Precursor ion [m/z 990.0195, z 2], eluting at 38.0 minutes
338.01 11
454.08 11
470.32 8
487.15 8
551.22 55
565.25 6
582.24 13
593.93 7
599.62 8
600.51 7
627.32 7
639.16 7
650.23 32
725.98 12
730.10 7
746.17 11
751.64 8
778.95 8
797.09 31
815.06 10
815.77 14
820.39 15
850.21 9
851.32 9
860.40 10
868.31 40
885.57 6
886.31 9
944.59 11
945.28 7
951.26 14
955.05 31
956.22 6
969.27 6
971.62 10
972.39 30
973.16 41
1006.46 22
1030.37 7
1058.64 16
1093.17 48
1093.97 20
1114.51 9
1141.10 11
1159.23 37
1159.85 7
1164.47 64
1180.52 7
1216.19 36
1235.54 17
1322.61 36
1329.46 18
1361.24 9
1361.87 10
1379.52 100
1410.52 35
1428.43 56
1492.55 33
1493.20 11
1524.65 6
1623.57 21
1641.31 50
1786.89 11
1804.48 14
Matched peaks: y14 at 1379.52; y11 at 1164.47; b16 at 1428.43; y4 at 551.22; y10 at 1093.17; b11 at 973.16; b10-H2O at 868.31; b13 at 1159.23; y13 at 1322.61; b14 at 1216.19; b16-H2O at 1410.52; y15 at 1492.55; y5 at 650.23; b9-H2O at 797.09; y9 at 1006.46; b18-H2O at 1623.57; y10 M+1 at 1093.97; b15 at 1329.46; y12 at 1235.54; y7 at 820.39; b6-H2O at 582.24; y2 at 338.01; b19-H2O at 1786.89; b9 at 815.06; b10 at 886.31; b5-NH3 at 470.32; b5 at 487.15; b12 at 1030.37; a11 at 945.28; b7-H2O at 639.16; b17-H2O at 1524.65
Candidate peptides:
1) SGQTLLGSAASGEGLVNVYR (confidence 0.99)
Calculated mass: 1978.0120 Da | Matched intensity: 68% | Bonds covered: 13 of 19 | Species: Trichococcus patagoniensis | Observed mass: 1978.024 Da

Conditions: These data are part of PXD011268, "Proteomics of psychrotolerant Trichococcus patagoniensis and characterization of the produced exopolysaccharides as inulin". Organism: Trichococcus patagoniensis. Sample conditions: strain: DSM 18806T; material: cells; treatment: growth at 30 °C; extract: French press lysate, in-gel tryptic digest; fraction: gel slice c. Proteolysis was carried out with trypsin. Spectra were acquired by CID fragmentation; the instrument was LTQ Orbitrap. Fragment m/z values are accurate only to about 0.5.